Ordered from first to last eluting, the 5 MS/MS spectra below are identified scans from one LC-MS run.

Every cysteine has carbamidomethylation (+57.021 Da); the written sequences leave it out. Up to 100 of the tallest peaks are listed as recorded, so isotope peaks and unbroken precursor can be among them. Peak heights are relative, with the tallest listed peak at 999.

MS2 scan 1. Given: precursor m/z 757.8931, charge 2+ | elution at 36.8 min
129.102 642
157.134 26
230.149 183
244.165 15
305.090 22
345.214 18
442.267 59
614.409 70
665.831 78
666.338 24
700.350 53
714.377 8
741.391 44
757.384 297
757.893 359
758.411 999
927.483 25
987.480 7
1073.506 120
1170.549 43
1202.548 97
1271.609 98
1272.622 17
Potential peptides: {"ALKESGQAAAGGETKP": "98%"}
Annotation: 244.165 = y2, 345.214 = y3, 1073.506 = y12, 1202.548 = y13, 665.831 = y14(2+), 442.267 = b4, 714.377 = b7, 927.483 = b10, 1170.549 = b13, 1271.609 = b14, 700.350 = b15(2+), 157.134 = a2, 757.893 = precursor(2+), 666.338 = y14(2+)+i, 1272.622 = b14+i

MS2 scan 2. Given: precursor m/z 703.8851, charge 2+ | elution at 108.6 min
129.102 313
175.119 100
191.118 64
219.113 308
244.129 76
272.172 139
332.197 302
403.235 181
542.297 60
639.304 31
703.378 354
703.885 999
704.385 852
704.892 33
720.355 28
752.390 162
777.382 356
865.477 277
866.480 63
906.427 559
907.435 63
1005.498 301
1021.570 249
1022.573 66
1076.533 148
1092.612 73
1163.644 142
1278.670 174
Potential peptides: {"KDAAGVILYTAER": "99%"}
Annotation: 175.119 = y1, 639.304 = y5, 752.390 = y6, 865.477 = y7, 1021.570 = y9, 1092.612 = y10, 1163.644 = y11, 1278.670 = y12, 244.129 = b2, 542.297 = b6, 703.885 = precursor(2+), 704.385 = precursor(2+)+i, 704.892 = precursor(2+)+2i, 866.480 = y7+i, 1022.573 = y9+i

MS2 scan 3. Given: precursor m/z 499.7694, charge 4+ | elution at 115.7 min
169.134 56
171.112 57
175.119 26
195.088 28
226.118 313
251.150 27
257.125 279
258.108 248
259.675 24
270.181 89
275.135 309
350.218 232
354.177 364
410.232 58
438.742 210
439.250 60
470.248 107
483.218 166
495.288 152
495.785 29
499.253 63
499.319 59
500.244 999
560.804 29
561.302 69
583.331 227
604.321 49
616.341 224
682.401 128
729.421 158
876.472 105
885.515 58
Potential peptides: {"VLHPVAGDSMLGHVIHSAR": "99%"}
Annotation: 175.119 = y1, 470.248 = y4, 583.331 = y5, 682.401 = y6, 410.232 = y7(2+), 438.742 = y8(2+), 495.288 = y9(2+), 604.321 = y11(2+), 350.218 = b3, 495.785 = y9(2+)+i

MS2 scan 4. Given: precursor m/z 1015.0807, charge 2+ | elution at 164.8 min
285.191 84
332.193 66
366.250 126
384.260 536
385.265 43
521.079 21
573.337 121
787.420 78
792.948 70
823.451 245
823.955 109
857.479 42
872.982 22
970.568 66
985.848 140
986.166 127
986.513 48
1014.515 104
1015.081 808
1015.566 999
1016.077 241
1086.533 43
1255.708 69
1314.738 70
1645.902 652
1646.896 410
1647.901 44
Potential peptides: {"GVKVPGHVDAVLAAAQALNKA": "90%"}
Annotation: 332.193 = y3, 857.479 = y9, 970.568 = y10, 1255.708 = y13, 1645.902 = y17, 823.451 = y17(2+), 872.982 = y18(2+), 285.191 = b3, 384.260 = b4, 1314.738 = b14, 792.948 = b17(2+), 366.250 = b4-H2O, 1015.081 = precursor(2+), 385.265 = b4+i, 823.955 = y17(2+)+i, 1646.896 = y17+i, 1647.901 = y17+2i

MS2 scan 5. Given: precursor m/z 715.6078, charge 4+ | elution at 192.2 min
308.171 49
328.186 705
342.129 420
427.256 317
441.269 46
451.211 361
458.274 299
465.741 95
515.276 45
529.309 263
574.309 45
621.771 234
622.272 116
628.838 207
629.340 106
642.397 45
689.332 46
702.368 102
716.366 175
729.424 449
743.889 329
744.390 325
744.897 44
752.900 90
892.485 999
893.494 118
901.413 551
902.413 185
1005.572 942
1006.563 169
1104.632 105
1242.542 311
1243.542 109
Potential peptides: {"GIHIDGISHVINFTLPEDPDDYVHR": "90%"}
Annotation: 574.309 = y4, 689.332 = y5, 901.413 = y7, 451.211 = y7(2+), 1242.542 = y10, 621.771 = y10(2+), 308.171 = b3, 465.741 = b9(2+), 515.276 = b10(2+), 628.838 = b12(2+), 702.368 = b13(2+), 752.900 = b14(2+), 743.889 = b14-H2O(2+), 342.129 = internal PED, 622.272 = y10(2+)+i, 629.340 = b12(2+)+i, 744.390 = b14-H2O(2+)+i, 744.897 = b14-H2O(2+)+2i, 902.413 = y7+i, 1243.542 = y10+i
Further peaks fit a co-eluting peptide: VDLVIYSLASPVR (2+), giving 328.186 = b3, 427.256 = b4, 458.274 = y4, 529.309 = y5, 729.424 = y7, 892.485 = y8, 1005.572 = y9, 1104.632 = y10

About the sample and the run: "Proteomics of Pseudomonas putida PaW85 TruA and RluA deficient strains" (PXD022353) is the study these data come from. The sample originates from Pseudomonas putida KT2440. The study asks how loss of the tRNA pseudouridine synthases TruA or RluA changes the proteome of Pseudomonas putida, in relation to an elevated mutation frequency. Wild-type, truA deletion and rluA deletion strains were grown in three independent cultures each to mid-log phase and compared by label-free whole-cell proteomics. Experimental condition: strain: PaW85 (KT2440 isogenic); material: whole cells; genotype: truA deletion; medium: M9 glucose + casamino acids; time: mid-log phase. The peptides result from digestion with trypsin. Spectrometer: LTQ Orbitrap XL.